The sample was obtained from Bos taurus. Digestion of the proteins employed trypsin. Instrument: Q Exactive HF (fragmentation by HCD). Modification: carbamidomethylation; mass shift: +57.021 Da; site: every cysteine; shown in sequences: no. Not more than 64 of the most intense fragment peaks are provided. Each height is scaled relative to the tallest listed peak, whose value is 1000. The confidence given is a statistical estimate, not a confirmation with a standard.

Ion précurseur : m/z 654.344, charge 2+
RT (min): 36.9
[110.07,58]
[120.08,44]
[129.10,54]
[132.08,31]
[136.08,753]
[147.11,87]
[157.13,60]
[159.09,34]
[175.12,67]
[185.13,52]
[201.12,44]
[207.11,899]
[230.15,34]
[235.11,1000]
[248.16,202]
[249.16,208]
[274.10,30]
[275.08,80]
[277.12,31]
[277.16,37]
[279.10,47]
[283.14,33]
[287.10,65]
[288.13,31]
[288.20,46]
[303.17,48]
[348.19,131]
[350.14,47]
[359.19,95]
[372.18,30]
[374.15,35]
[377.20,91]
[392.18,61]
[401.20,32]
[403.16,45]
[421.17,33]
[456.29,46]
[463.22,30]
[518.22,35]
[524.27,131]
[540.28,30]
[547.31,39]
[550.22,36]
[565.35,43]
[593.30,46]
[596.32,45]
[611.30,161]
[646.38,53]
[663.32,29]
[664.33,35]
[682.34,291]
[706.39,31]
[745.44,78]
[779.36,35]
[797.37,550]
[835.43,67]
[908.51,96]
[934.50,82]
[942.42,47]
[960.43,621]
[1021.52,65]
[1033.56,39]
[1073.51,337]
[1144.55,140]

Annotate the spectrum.
147.11 -> y1; 547.31 -> y5; 646.38 -> y6; 745.44 -> y7; 908.51 -> y8; 287.10 -> b3; 129.10 -> y1-H2O; 1144.55 -> b11-NH3; 136.08 -> immonium Y

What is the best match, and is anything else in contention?
GDNLYVVTEAVK
Chance of being right: 99%
Also possible: none close
Looks chimeric with: YALYDASFETK [z=2] - 235.11 -> b2; 248.16 -> y2; 348.19 -> b3; 377.20 -> y3; 524.27 -> y4; 611.30 -> y5; 682.34 -> y6; 797.37 -> y7; 960.43 -> y8; 1073.51 -> y9